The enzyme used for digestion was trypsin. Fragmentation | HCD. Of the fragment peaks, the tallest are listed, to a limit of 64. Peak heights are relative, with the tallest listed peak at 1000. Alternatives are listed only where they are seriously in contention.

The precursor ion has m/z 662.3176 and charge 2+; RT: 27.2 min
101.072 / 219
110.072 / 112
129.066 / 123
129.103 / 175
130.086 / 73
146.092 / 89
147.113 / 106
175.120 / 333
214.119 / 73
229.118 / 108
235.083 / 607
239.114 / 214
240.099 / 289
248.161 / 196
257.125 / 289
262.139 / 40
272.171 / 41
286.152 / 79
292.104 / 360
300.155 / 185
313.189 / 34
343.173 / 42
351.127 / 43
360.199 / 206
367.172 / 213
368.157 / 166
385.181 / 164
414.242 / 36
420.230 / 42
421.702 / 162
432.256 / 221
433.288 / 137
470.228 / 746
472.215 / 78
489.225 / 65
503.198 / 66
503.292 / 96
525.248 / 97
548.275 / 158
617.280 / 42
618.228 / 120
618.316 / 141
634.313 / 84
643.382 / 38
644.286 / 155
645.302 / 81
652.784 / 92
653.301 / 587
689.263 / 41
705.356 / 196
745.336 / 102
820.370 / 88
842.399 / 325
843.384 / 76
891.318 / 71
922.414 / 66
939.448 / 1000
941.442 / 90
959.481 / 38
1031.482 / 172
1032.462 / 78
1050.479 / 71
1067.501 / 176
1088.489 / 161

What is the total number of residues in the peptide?
Its length is 12 residues.

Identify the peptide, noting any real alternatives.
QQQPPGAQGC[Carbamidomethyl]PR
Certainty: confident, 99%

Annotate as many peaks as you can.
a_1 101.072 | GA internal 129.066 | y_1 175.120 | b_2-H2O 239.114 | b_2-NH3 240.099 | b_2 257.125 | y_2 272.171 | b_3-H2O 367.172 | b_3-NH3 368.157 | b_3 385.181 | y_8^2 421.702 | y_9^2 470.228 | y_4 489.225 | y_5 617.280 | precursor-H2O^2 653.301 | y_7 745.336 | y_8 842.399 | y_9-NH3 922.414 | y_9 939.448 | y_10-NH3 1050.479 | y_10 1067.501

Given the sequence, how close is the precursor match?
The error is +4.3 ppm relative to the theoretical m/z of 662.3148.

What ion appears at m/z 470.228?
m/z 470.228 is assigned as y_9^2, that is, the last 9 residues (PPGAQGCPR), charge 2+.

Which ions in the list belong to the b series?
b2 and b3.

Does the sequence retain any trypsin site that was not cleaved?
No.